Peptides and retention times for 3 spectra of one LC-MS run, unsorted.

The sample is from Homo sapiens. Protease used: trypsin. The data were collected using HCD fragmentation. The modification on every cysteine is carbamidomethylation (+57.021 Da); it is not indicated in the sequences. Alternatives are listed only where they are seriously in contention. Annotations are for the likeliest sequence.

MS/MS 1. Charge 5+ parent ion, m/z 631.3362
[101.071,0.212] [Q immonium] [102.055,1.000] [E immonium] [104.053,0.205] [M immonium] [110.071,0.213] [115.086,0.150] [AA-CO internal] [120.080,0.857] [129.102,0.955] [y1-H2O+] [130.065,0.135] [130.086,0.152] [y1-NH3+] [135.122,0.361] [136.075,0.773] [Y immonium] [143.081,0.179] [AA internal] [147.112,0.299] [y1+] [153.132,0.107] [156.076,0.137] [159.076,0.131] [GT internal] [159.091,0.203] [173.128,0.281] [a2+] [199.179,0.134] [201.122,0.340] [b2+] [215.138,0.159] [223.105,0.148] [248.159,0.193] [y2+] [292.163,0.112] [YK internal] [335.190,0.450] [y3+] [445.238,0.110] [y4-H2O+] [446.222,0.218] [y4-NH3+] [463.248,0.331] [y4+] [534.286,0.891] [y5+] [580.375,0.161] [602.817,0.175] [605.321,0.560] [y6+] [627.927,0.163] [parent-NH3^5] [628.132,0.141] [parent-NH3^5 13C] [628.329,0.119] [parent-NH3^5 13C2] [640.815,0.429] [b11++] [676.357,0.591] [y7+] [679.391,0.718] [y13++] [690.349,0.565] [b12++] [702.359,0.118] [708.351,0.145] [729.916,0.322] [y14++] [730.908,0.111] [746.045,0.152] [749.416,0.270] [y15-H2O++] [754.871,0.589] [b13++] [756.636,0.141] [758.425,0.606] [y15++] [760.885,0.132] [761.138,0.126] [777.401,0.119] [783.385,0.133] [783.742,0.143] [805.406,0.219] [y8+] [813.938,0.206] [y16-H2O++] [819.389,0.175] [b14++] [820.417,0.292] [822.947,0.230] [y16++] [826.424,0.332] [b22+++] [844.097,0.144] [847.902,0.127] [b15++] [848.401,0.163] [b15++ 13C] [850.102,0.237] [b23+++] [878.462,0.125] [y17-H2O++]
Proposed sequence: ISYKDALDRSMVEEGTGLRLLEAAAQSTK (probable)
RT: 184.2 min

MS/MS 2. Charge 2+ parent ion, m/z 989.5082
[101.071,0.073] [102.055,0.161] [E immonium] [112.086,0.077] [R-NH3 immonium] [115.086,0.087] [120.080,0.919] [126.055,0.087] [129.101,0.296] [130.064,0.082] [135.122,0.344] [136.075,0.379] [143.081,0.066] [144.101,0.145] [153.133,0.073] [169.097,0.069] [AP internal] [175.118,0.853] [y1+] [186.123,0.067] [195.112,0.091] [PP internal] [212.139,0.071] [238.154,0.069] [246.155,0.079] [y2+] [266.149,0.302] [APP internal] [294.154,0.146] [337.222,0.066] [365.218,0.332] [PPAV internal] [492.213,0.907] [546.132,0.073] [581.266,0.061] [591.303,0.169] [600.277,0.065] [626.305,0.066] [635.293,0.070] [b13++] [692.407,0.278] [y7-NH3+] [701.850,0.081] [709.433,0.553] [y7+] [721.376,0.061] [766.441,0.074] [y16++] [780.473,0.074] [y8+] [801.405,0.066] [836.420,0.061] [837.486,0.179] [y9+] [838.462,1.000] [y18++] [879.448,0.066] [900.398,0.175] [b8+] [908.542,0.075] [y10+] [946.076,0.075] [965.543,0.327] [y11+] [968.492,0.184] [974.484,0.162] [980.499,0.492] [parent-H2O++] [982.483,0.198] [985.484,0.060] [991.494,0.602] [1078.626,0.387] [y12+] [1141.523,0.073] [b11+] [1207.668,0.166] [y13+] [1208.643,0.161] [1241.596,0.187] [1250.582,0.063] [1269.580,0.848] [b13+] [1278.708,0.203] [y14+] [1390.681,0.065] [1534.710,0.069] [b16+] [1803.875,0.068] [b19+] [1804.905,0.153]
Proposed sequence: (ac)-MESGPRAELGAGAPPAVVAR (confident)
RT: 125.3 min

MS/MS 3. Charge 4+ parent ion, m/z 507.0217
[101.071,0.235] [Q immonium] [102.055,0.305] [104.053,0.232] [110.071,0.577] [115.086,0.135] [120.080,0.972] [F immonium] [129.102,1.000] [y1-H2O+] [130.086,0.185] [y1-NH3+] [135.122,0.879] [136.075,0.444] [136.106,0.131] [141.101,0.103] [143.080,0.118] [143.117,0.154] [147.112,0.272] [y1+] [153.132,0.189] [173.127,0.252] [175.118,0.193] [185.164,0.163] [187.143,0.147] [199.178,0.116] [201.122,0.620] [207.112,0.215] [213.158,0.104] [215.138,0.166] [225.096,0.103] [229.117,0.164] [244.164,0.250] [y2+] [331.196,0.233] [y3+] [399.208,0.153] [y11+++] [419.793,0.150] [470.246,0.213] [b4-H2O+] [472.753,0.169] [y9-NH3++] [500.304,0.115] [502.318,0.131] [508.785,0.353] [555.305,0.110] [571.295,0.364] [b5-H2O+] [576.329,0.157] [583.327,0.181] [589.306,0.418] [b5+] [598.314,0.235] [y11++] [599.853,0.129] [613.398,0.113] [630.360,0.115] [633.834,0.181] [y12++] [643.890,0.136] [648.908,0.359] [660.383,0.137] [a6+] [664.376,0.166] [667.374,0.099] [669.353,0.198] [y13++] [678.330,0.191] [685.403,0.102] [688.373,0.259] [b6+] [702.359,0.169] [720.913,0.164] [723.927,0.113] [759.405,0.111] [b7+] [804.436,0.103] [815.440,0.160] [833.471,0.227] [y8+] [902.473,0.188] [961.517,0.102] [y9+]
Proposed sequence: SRPFTVAASFQSTSVKSPK (confident)
RT: 79.7 min